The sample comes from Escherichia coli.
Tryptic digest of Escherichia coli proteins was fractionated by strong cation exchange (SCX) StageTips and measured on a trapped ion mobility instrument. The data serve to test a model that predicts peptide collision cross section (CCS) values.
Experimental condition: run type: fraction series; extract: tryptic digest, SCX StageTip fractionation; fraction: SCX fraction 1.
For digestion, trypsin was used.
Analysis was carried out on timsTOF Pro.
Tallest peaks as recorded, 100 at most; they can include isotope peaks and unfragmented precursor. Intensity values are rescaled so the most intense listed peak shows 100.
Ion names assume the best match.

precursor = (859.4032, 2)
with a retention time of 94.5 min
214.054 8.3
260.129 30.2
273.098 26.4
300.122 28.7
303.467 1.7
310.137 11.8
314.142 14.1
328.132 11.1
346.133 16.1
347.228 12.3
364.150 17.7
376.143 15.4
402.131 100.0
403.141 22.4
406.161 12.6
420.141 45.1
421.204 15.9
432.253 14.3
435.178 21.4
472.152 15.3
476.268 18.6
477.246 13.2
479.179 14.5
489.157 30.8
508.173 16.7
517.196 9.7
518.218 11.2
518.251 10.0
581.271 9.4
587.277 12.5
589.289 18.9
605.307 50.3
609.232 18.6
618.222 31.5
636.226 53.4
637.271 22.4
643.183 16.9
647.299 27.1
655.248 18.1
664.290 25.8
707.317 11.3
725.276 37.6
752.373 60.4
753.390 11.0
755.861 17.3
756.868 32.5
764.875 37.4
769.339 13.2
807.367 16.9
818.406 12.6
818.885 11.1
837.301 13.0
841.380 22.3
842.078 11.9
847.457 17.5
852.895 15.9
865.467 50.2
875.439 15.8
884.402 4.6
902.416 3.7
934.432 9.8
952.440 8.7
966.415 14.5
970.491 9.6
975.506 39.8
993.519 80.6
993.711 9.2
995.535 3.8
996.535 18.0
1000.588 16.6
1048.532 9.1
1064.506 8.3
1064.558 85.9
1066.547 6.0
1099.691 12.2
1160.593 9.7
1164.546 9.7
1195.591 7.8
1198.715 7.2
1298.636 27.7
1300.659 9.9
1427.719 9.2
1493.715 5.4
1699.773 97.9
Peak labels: 347.228 (y3) | 364.150 (internal ESF) | 402.131 (b3-18) | 406.161 (internal FEE) | 420.141 (b3) | 476.268 (y4) | 489.157 (b4-18) | 605.307 (y5) | 636.226 (b5-18) | 725.276 (b6) | 752.373 (y6) | 755.861 (y13-18^2+) | 764.875 (y13^2+) | 847.457 (y7-18) | 865.467 (y7) | 902.416 (b8-64) | 966.415 (b8) | 975.506 (y8-18) | 993.519 (y8) | 1064.558 (y9) | 1298.636 (y11) | 1427.719 (y12)
Candidate peptides:
1. [Acetyl]-M[Oxidation]TESFAQLFEESLK (99%)
Chemical formula: C76H116N16O27S
Precursor mass error: +0.1 ppm
Bond coverage: 10 of 13
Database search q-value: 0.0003
Protein: Small ribosomal subunit protein bS1 (rpsA, P0AG69)
Position in protein: 1-14
Organism: Escherichia coli
Residues the ladder does not order: S4-F5, S12-K14